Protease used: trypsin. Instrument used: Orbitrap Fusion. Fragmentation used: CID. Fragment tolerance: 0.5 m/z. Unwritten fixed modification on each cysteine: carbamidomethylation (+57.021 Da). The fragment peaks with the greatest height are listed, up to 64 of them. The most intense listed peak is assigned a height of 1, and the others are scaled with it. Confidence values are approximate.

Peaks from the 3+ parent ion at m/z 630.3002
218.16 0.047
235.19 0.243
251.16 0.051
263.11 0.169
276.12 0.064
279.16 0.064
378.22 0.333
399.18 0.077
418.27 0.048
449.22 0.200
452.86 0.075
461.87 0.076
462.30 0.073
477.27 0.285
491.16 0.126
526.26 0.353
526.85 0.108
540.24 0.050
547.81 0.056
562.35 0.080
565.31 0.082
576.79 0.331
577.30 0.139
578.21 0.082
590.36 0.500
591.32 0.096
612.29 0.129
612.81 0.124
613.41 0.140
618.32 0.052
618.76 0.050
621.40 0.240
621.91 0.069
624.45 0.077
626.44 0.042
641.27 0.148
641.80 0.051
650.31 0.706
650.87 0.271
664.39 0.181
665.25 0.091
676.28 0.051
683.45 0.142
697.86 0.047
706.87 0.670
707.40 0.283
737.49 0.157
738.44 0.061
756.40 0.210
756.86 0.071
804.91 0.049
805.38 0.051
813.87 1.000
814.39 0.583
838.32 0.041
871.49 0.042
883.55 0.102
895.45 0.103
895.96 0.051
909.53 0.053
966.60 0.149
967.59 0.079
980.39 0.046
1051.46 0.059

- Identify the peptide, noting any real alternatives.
  VYDVLFTPEHPDEEAK
Assignment confidence: almost certain, 99%
Close rivals: none

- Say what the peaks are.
  218.16 = y2, 235.19 = a2, 263.11 = b2, 378.22 = b3, 477.27 = b4, 526.26 = y9^2, 562.35 = a5, 576.79 = y10^2, 590.36 = b5, 591.32 = y5, 650.31 = y11^2 or b11^2, 706.87 = y12^2, 737.49 = b6, 738.44 = b6 isotope, 756.40 = y13^2, 804.91 = y14-H2O^2, 813.87 = y14^2, 838.32 = b7, 895.45 = y15^2, 1051.46 = y9

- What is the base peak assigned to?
  At m/z 813.87 the ion is y14^2, which denotes the last 14 residues (DVLFTPEHPDEEAK), charge 2+.